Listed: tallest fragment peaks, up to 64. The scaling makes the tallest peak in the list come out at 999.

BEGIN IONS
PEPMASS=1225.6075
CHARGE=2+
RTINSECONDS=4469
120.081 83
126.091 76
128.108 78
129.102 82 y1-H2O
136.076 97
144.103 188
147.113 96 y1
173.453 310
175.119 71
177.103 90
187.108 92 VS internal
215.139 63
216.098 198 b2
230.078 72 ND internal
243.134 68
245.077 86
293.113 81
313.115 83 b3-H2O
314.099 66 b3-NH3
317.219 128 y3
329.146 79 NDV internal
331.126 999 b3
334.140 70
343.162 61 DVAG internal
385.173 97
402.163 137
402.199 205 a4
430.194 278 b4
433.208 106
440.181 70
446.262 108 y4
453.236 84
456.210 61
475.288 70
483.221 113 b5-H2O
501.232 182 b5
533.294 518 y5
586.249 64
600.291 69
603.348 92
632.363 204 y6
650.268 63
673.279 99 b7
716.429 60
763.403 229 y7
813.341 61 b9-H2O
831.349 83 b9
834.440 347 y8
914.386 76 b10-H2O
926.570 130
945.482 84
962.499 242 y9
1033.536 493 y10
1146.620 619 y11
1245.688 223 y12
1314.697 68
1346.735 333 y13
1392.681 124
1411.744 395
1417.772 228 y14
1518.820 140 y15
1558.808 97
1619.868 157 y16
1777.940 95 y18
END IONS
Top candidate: TNDVAGDGTTTATVLAQAMVSEGIK
Assignment confidence: 99%
Chemical formula: C101H172N28O40S
Precursor mass error: -0.1 ppm
Share of listed intensity explained: 68%
Measured neutral mass: 2449.200 Da

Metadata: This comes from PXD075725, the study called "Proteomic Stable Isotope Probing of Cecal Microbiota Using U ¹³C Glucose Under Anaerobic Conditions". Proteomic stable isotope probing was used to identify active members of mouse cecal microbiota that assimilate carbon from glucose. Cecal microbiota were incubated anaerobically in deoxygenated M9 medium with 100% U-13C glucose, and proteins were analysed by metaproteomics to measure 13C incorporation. The proteins were cleaved with trypsin. Precursors were fragmented using HCD; instrument: Orbitrap Fusion Lumos.